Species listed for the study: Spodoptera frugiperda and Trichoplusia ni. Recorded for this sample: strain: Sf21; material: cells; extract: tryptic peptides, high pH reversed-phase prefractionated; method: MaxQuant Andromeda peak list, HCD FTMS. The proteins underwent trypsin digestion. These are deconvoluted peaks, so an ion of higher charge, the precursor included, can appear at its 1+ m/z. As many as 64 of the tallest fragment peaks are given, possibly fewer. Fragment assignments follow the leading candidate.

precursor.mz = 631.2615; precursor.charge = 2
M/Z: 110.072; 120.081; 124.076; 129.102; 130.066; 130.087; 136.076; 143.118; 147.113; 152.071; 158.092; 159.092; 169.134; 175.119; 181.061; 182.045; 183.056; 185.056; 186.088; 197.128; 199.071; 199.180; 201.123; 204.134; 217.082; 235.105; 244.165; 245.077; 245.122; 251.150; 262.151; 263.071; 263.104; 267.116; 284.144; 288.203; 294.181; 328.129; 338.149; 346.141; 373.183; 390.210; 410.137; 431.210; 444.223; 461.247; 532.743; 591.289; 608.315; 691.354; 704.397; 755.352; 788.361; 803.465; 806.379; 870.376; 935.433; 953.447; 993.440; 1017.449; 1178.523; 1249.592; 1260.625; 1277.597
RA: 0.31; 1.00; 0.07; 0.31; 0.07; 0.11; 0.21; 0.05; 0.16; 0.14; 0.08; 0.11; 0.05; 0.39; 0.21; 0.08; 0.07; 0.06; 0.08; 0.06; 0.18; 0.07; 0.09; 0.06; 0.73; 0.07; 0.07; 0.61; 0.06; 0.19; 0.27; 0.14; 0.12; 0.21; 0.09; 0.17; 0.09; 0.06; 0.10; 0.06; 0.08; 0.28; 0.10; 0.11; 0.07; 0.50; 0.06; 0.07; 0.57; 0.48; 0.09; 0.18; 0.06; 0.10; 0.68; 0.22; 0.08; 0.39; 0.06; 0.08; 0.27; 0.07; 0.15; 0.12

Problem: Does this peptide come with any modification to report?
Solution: Yes, it carries oxidation on M5.

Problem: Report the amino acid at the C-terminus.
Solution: It is arginine (R).

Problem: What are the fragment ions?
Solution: 175.119 [y1]; 262.151 [y2]; 390.210 [y3]; 461.247 [y4]; 608.315 [y5]; 755.352 [y6]; 870.376 [y7]; 1017.449 [y8]; 245.077 [b2]; 158.092 [y1-NH3]; 245.122 [y2-NH3]; 373.183 [y3-NH3]; 444.223 [y4-NH3]; 591.289 [y5-NH3]; 691.354 [y6-CH4SO]; 806.379 [y7-CH4SO]; 953.447 [y8-CH4SO]; 217.082 [a2]; 263.071 [internal DM[Oxidation]]; 263.104 [internal FD]; 410.137 [internal FDM[Oxidation]]; 120.081 [immonium F]

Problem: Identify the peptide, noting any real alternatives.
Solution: DEFDM[Oxidation]FAQSR (confident, 99%)